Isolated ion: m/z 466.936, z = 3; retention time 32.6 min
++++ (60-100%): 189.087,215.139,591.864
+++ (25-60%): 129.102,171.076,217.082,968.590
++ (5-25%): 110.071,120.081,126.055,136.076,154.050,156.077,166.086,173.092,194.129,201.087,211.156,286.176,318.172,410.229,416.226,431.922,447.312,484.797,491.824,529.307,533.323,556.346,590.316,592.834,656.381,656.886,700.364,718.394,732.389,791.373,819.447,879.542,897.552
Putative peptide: SEAEKAKQKIAPV
Confidence: 0.99
Molecular formula: C61H107N17O20; Theoretical neutral mass: 1397.7878 Da; Bonds covered: 6 of 12; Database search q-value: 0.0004; Precursor neutral mass: 1397.786 Da
Fragment matches: 215.139 = y2 | 286.176 = y3 | 491.824 = y9^2 | 556.346 = y10^2 | 591.864 = y11^2 | 656.381 = y12^2 | 217.082 = b2 | 592.834 = b11^2 | 189.087 = a2 | 173.092 = int EA-CO | 201.087 = int EA | 656.886 = y12^2 13C

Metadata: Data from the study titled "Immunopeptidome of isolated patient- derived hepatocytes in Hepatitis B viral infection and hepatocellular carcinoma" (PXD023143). Sampled organism(s): Homo sapiens. The sample: extract: HLA-I bound peptides (immunoprecipitation). These peptides were analyzed without prior protease digestion. Spectra were recorded on Orbitrap Fusion Lumos using HCD fragmentation.